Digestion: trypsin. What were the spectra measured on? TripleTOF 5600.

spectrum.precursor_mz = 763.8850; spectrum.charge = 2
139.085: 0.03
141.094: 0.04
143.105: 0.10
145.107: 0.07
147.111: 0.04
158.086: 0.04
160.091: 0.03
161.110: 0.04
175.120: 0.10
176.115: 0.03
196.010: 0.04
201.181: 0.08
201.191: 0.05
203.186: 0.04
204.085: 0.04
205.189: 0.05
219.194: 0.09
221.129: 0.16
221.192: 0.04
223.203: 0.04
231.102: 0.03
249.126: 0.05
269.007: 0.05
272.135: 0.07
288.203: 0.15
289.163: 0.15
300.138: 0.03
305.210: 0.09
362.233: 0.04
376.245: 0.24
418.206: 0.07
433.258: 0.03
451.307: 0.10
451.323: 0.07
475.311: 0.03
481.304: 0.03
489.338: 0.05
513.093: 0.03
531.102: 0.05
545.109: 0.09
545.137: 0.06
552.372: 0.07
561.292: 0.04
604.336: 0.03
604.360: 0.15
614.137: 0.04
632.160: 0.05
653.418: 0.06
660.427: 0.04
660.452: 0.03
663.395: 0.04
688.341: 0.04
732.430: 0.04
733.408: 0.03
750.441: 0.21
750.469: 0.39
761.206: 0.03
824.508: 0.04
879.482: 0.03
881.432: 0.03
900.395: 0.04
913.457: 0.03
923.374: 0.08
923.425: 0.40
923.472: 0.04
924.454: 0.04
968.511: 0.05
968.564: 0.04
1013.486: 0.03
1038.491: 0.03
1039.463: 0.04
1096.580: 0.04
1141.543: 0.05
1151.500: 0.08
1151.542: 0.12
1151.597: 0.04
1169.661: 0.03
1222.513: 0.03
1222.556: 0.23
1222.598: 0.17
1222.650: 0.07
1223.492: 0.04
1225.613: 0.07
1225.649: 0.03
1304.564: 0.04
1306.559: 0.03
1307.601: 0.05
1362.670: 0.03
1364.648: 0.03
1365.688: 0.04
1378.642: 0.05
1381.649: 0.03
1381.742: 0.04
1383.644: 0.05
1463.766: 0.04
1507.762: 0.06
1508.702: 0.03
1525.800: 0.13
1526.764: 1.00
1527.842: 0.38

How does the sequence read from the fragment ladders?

The precursor appears at m/z 763.8850 with charge 2+; its neutral mass is 1525.755 Da.

In the y series, reading runs from the C-terminus and begins at water plus a proton (19.018):
y1 175.120: +156.102 = R
y2 289.163: +114.043 = N
y3 418.206: +129.043 = E
y 923.425: +505.219 = a stretch of undetermined residues
y 1151.542: +228.117 = perhaps D + L/I, or E + V (order unknown)
The gap from the last y ion to the whole peptide (MH+) is 375.22, which corresponds to A with the terminal +304.21

In the b series, reading runs from the N-terminus and begins at a proton (1.007):
b1 376.245: +375.238 = A with the terminal +304.21
b2 489.338: +113.093 = L/I
b3 604.360: +115.022 = D
b 732.430: +128.070 = perhaps Q, or A + G (order unknown)
b 879.482: +147.052 = F

The complement of y 418.206 lies 230.08 from b 879.482: perhaps E + T (order unknown)

The steps fix [+304.2054]-ALD[128.070]F[230.08]ENR, where a mass stands for residues that they leave open. L stands for leucine or isoleucine, which have the same mass.

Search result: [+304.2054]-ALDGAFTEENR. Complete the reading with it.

The gap of 128.070 is GA, calculated 128.059.
The gap of 230.08 is TE, calculated 230.090.
Its calculated mass is 1525.768 Da, and the precursor gives 1525.755.

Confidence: 99%
Peaks accounted for: {"y(1)": 175.120, "y(2)-NH3": 272.135, "y(2)": 289.163, "b(1)": 376.245, "y(3)": 418.206, "b(2)": 489.338, "b(3)": 604.360, "b(5)": 732.430, "b(6)": 879.482, "y(8)": 923.425, "y(10)": 1151.542}